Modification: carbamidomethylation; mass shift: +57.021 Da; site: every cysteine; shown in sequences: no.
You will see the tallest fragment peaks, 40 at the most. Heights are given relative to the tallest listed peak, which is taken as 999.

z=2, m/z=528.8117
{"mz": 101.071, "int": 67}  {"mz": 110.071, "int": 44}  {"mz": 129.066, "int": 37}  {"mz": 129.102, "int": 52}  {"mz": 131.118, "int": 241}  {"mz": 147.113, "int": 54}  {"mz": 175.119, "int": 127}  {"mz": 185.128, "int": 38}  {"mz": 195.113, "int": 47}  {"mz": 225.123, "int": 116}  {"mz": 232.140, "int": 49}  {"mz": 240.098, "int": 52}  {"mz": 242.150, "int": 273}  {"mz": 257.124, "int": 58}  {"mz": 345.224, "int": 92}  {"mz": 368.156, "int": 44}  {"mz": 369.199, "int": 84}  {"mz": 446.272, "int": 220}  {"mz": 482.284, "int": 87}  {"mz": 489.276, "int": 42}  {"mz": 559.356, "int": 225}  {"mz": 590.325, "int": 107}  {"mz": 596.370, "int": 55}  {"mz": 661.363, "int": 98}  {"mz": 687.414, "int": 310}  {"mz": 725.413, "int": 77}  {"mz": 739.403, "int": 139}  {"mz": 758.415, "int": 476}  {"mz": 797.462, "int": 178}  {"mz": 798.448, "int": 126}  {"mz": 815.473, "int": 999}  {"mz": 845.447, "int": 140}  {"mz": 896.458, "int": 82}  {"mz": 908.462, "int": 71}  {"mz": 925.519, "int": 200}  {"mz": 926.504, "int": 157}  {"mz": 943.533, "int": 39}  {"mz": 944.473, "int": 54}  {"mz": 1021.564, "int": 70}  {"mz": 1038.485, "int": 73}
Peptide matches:
#1 LQQQLTAVR, 99%
Mods: none | Elemental formula: C45H81N15O14 | Precursor error: +0.1 ppm | Share of listed intensity explained: 58% | Backbone bonds with an ion: 7 of 8 | Precursor neutral mass: 1055.609 Da
Assigned peaks: 101.071 (imm. Q) | 175.119 (y1) | 225.123 (b2-NH3) | 242.150 (b2) | 257.124 (internal-QQ) | 345.224 (y3) | 446.272 (y4) | 559.356 (y5) | 687.414 (y6) | 797.462 (y7-H2O) | 798.448 (y7-NH3) | 815.473 (y7) | 925.519 (y8-H2O) | 926.504 (y8-NH3) | 943.533 (y8)

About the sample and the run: Sample: Nicotiana benthamiana. Recorded for this sample: material: leaf nuclear fractions and isolated Cajal bodies; extract: fluorescence-activated sorted nuclei and particles, crosslink reversed; method: label-free, Orbitrap Exploris 480, top20 HCD; pooled peak list. Proteins were proteolysed with trypsin. The peak lists were processed by MaxQuant, which moves fragments of known charge to their 1+ m/z.